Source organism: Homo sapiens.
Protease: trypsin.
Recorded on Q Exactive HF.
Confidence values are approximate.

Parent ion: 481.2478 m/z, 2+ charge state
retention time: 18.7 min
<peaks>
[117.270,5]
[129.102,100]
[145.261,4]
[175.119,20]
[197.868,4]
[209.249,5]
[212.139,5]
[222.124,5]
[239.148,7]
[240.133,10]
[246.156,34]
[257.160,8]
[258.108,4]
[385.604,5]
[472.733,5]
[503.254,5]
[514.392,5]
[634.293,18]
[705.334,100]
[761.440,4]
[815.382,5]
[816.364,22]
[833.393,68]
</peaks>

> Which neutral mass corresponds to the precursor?
The expression (m/z − 1.00728) × 2 evaluates to 960.481 Da.

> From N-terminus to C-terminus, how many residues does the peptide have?
The peptide is 8 residues long.

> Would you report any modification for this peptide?
None to report.

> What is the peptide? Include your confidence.
KQAMQEAR (0.99)

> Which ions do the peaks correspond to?
y1 175.119, y2 246.156, y4 503.254, y5 634.293, y6 705.334, y7 833.393, b2 257.160, y7-H2O 815.382, y7-NH3 816.364, b2-H2O 239.148, b2-NH3 240.133, parent-NH3++ 472.733, int QE 258.108

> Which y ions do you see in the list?
y1, y2, y4, y5, y6 and y7.

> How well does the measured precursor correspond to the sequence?
That is an error of -0.1 ppm, since the calculated m/z is 481.2478.